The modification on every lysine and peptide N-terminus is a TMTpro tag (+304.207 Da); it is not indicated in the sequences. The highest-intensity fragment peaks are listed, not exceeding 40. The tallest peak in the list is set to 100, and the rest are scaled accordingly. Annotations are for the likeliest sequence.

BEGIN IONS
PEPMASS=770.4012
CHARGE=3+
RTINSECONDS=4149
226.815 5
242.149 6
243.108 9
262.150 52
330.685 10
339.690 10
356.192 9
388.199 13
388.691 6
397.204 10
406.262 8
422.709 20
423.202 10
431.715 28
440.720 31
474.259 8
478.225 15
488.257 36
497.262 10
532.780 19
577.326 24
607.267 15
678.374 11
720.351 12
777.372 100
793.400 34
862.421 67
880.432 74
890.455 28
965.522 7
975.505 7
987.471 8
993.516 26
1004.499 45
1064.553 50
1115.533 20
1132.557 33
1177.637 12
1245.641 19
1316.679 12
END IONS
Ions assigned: 262.150 -> y2+ +SR | 478.225 -> y4+ +TD | 607.267 -> y5+ +E | 720.351 -> y6+ +L | 777.372 -> y7+ +G | 890.455 -> y8+ +I | 1004.499 -> y9+ +N | 1132.557 -> y10+ +Q | 1245.641 -> y11+ +L | 1316.679 -> y12+ +A | 406.262 -> b1+ +T | 577.326 -> b3+ +GN | 678.374 -> b4+ +T | 793.400 -> b5+ +D | 880.432 -> b6+ +S | 993.516 -> b7+ +L | 1064.553 -> b8+ +A | 1177.637 -> b9+ +L | 987.471 -> y9-NH3+ | 1115.533 -> y10-NH3+ | 862.421 -> b6-H2O+ | 975.505 -> b7-H2O+ | 965.522 -> a7+ | 242.149 -> int LQ | 243.108 -> int QN | 356.192 -> int LQN
Call: TGNTDSLALQNIGLETDSR, probability 0.99
Calculated monoisotopic mass: 2308.1831 Da | Error: -0.6 ppm | Explained intensity: 76% | Backbone bonds with an ion: 15 of 18 | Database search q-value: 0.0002 | Precursor neutral mass: 2308.182 Da

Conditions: Enzyme used for proteolysis: trypsin. Run on Orbitrap Fusion Lumos.